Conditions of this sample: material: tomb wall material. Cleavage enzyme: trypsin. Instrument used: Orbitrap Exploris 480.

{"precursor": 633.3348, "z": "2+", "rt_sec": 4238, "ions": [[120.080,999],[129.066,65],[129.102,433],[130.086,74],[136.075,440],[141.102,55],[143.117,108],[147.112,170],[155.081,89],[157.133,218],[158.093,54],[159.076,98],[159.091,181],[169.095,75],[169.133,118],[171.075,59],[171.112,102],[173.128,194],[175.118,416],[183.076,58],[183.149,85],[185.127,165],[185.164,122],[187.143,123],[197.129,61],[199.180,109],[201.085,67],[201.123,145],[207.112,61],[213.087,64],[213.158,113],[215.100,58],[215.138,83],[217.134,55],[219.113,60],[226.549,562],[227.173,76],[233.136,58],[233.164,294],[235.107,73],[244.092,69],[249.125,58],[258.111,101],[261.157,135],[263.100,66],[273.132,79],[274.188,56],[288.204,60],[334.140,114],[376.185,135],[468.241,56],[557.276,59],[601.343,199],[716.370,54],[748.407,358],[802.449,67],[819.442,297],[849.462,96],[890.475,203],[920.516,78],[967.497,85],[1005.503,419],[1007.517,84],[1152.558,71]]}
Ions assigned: 175.118 -> y1 +R; 601.343 -> y6; 748.407 -> y7 +F; 819.442 -> y8 +A; 890.475 -> y9 +A; 1005.503 -> y10 +D; 1152.558 -> y11 +F; 261.157 -> b2 +LF; 376.185 -> b3 +D; 158.093 -> y1-NH3; 233.164 -> a2; 334.140 -> internal-FDA; 120.080 -> immonium F
First choice: LFDAAFANGIAR
Estimated confidence: 99%
Formula: C58H88N16O16; Matched intensity: 39%; Order not fixed by the main ion series: A7-A11